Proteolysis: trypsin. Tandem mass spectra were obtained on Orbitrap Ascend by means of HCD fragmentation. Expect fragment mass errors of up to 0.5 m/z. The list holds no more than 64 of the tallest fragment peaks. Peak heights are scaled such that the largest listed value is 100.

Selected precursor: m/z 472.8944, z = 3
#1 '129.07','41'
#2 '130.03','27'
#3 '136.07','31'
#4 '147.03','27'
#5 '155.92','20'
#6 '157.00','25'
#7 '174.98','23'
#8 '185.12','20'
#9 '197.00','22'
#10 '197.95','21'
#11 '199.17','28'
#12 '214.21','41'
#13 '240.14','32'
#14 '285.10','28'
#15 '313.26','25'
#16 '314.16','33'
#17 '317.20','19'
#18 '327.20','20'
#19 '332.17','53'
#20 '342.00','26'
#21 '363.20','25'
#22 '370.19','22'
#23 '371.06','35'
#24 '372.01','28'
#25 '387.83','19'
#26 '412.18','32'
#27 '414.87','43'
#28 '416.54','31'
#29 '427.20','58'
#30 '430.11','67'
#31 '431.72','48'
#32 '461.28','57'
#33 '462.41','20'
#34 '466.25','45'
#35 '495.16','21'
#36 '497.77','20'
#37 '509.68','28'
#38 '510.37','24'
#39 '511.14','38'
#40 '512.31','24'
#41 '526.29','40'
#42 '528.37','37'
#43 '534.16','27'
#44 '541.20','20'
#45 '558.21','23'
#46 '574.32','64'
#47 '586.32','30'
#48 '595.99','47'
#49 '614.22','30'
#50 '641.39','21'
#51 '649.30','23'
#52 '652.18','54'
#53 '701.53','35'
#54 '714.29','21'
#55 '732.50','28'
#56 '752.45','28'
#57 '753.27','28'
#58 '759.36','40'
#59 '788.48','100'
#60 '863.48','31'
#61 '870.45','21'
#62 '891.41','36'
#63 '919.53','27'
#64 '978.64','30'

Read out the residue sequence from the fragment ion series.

Precursor at m/z 472.8944 and 3+, hence neutral mass 1415.661 Da.

y ladder as read from the C-terminus, with water plus a proton (19.018) as the base:
y? 185.12: +166.10 = a stretch of undetermined residues
y? 313.26: +128.14 = K/Q
y? 370.19: +56.93 = G
y? 427.20: +57.01 = G
y? 526.29: +99.09 = V
y? 641.39: +115.10 = D
y? 788.48: +147.09 = F
y? 919.53: +131.05 = M
Intact peptide (MH+) less the final y ion: 497.14 = a stretch of undetermined residues

Together the steps give <497.14>MFDVGG(K/Q)<166.10>, with each open stretch written as its mass.

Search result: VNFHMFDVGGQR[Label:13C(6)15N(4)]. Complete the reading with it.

VNFH accounts for the 497.14 gap (calc. 497.239).
R[Label:13C(6)15N(4)] accounts for the 166.10 gap (calc. 166.109).
The peptide's calculated mass is 1415.664 Da.

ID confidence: 0.99
Peak annotations: 185.12 (y1), 313.26 (y2), 370.19 (y3), 427.20 (y4), 526.29 (y5), 641.39 (y6), 788.48 (y7), 919.53 (y8), 891.41 (b7), 214.21 (b2 or y4 2+)